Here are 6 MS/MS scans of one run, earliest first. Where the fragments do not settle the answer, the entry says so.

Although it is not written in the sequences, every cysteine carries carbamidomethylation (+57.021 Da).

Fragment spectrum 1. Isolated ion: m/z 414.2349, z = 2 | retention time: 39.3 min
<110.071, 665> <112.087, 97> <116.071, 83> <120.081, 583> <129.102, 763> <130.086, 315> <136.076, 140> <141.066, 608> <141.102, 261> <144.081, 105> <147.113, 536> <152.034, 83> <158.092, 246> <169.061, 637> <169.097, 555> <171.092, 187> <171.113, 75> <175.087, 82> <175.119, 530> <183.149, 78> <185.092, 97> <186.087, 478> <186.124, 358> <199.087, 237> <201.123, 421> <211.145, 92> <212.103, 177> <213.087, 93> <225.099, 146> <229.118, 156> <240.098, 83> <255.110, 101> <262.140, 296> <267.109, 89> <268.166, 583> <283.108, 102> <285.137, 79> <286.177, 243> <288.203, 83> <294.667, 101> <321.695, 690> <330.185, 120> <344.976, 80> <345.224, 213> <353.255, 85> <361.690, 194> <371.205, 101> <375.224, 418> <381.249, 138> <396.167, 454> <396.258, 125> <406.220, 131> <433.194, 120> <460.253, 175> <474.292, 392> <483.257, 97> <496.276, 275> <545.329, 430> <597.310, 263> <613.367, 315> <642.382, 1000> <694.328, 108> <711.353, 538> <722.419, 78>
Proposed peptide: ANPAVLDK (very strong)
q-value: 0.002
Observed mass: 826.455 Da
Labelled peaks: 147.11 y1+; 262.14 y2+; 375.22 y3+; 474.29 y4+; 545.33 y5+; 642.38 y6+; 321.70 y6++; 186.09 b2+; 129.10 y1-H2O+; 130.09 y1-NH3+; 169.06 b2-NH3+; 158.09 a2+; 268.17 int. PAV; 381.25 int. PAVL; 496.28 int. PAVLD

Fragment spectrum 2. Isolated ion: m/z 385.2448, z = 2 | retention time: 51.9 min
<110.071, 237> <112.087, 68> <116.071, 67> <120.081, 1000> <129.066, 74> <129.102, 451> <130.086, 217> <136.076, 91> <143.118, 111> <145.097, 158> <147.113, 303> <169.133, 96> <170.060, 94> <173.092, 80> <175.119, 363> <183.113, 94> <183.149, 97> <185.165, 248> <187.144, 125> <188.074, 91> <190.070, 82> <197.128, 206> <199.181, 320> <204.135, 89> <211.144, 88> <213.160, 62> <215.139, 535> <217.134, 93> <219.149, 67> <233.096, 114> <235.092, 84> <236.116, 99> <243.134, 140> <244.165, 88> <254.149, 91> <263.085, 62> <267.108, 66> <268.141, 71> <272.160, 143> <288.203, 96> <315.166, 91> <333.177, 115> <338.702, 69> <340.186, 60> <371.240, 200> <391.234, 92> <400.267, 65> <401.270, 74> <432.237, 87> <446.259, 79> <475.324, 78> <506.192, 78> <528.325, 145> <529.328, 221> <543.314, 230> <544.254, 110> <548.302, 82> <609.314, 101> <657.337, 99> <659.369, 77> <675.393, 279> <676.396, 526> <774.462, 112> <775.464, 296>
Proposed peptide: LLPLEGK (strong)
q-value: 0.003
Observed mass: 768.475 Da
Labelled peaks: 147.11 y1+; 204.14 y2+; 333.18 y3+; 446.26 y4+; 543.31 y5+; 272.16 y5++; 129.10 y1-H2O+; 130.09 y1-NH3+; 315.17 y3-H2O+; 199.18 a2+

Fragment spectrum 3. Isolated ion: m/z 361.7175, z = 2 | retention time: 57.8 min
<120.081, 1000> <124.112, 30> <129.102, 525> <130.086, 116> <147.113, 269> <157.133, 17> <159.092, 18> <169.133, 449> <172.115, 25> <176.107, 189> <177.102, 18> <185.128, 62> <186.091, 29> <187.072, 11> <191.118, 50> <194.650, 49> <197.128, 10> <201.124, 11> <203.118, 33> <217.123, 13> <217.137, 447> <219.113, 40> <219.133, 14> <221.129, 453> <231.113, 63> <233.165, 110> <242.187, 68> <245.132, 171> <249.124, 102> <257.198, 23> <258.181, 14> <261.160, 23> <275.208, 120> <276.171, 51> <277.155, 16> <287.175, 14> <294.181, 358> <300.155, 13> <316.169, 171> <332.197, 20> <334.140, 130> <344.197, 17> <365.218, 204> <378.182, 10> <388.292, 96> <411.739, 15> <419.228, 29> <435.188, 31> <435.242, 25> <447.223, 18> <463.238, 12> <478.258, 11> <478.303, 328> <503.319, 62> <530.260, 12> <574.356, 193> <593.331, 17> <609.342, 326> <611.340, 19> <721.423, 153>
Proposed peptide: no peptide assigned
Observed mass: 721.420 Da

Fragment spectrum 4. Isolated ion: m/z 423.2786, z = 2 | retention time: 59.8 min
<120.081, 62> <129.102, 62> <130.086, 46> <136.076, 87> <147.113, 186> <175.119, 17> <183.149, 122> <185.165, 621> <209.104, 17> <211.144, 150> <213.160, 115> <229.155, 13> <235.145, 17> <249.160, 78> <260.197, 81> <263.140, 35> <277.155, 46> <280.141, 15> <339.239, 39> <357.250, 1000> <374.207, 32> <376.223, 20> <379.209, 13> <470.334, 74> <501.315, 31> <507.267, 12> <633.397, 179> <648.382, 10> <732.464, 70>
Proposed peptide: LVYIPLK (very strong)
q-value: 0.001
Observed mass: 844.543 Da
Labelled peaks: 147.11 y1+; 260.20 y2+; 357.25 y3+; 470.33 y4+; 633.40 y5+; 732.46 y6+; 213.16 b2+; 376.22 b3+; 129.10 y1-H2O+; 130.09 y1-NH3+; 339.24 y3-H2O+; 185.17 a2+; 183.15 int. IP-CO; 211.14 int. IP; 235.15 int. VY-CO; 249.16 int. YI-CO; 263.14 int. VY; 277.16 int. YI; 374.21 int. YIP; 136.08 immonium Y

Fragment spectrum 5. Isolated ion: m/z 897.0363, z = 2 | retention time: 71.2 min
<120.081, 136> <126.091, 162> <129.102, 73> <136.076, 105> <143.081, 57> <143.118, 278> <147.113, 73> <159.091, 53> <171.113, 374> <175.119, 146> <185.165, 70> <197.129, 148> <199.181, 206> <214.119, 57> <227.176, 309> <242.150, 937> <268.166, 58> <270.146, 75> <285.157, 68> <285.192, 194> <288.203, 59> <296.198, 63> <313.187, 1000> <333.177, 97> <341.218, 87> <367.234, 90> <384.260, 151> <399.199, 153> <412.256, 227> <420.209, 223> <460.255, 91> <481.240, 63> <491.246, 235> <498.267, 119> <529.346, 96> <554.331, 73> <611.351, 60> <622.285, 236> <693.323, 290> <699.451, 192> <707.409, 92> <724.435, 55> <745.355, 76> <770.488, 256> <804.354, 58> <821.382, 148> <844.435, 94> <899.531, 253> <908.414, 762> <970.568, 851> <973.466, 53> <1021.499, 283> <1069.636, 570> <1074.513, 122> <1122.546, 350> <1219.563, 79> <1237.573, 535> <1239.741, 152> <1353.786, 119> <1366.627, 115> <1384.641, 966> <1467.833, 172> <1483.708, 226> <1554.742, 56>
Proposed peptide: unknown
Observed mass: 1792.058 Da

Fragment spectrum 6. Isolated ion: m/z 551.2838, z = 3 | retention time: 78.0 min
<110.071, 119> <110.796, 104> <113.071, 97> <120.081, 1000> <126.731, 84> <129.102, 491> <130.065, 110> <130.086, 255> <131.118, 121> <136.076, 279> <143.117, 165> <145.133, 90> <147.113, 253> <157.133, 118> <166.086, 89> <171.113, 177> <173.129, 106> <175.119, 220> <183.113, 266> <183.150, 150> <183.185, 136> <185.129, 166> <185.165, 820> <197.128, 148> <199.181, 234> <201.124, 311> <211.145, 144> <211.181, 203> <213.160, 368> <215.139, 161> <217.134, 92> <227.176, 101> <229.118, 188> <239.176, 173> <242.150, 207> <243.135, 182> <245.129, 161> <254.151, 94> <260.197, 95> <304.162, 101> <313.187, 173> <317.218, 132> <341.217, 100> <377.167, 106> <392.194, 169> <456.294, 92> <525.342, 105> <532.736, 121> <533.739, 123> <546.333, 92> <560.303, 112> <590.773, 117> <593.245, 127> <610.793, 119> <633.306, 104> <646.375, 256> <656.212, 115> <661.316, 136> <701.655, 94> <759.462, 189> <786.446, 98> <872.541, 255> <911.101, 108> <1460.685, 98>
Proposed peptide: unidentified
Observed mass: 1650.830 Da

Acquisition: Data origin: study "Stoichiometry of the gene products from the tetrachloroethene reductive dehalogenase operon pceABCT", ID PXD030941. Taxon: Dehalobacter restrictus. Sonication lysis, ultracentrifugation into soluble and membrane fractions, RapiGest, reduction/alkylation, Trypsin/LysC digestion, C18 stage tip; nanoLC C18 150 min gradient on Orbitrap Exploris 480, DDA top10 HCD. The peptides come from proteins digested with trypsin. Note that the data were acquired on Orbitrap Exploris 480 with HCD fragmentation.